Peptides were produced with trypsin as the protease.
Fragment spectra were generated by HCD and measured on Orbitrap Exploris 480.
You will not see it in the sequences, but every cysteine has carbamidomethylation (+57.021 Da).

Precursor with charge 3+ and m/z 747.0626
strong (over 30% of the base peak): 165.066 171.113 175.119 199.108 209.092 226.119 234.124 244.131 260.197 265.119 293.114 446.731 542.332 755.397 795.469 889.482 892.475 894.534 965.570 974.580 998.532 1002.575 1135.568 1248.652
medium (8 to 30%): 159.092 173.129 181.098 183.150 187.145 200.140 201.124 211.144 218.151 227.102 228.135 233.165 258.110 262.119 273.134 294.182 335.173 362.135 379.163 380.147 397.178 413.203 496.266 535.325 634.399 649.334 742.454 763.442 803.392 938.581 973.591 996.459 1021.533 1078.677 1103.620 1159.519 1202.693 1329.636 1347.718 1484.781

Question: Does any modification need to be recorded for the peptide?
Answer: No modifications to list.

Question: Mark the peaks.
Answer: b2-H2O at 226.119 | b2-NH3 at 227.102 | b2 at 244.131 | y2 at 260.197 | internal PDSI at 413.203 | b8(2+) at 446.731 | b9(2+) at 496.266 | y4 at 535.325 | y5 at 634.399 | internal PDSIVH at 649.334 | b7 at 755.397 | y6 at 763.442 | b14(2+) at 803.392 | y7 at 892.475 | y17(2+) at 998.532 | y8 at 1021.533 | y9 at 1135.568 | y10 at 1248.652 | y11 at 1347.718 | y12 at 1484.781

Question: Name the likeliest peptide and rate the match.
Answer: KDPDSIVHVINEEEVQFLK (0.99)

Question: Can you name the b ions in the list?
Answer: b2, b7, b8, b9 and b14.

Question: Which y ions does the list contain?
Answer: y2, y4, y5, y6, y7, y8, y9, y10, y11, y12 and y17.

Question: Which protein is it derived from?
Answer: Alanine--tRNA ligase, cytoplasmic (P21894), residues 366 to 384 (not unique: other genes encoding it, 1).